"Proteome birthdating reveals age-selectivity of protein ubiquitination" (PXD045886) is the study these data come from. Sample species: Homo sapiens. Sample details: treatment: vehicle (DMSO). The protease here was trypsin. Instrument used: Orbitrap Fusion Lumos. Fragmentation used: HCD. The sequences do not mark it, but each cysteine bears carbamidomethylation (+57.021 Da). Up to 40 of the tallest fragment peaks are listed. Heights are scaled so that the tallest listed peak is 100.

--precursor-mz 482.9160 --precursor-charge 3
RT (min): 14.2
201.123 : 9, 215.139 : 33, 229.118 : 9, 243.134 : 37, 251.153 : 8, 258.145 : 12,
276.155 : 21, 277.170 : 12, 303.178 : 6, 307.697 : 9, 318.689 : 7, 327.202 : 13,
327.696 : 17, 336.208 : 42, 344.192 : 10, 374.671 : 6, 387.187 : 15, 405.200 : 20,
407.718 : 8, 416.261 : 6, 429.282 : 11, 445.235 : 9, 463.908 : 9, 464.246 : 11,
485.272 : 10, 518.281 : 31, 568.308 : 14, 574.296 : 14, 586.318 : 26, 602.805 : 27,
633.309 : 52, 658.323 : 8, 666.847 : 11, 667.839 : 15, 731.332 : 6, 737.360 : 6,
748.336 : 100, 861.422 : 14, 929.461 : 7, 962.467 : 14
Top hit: LEK(gg)TIDDLEEK, probability 99%
Elemental formula: C61H103N15O25; Precursor mass error: +0.8 ppm; Backbone bonds with an ion: 8 of 10; Protein: Tropomyosin alpha-4 chain (TPM4, P67936); Taxon: Homo sapiens; Measured neutral mass: 1445.726 Da
Matched peaks:
748.34 → y6
633.31 → y5
243.13 → b2
215.14 → a2
518.28 → y4
602.81 → y9(2+)
586.32 → b4
276.16 → y2
405.20 → y3
387.19 → y3-H2O
861.42 → y7
568.31 → b4-H2O
962.47 → y8
258.15 → y2-H2O
344.19 → internal K(gg)T
485.27 → b3
229.12 → internal ID
201.12 → internal ID-CO
658.32 → y10-H2O(2+)
407.72 → b6(2+)
929.46 → b7
374.67 → y6(2+)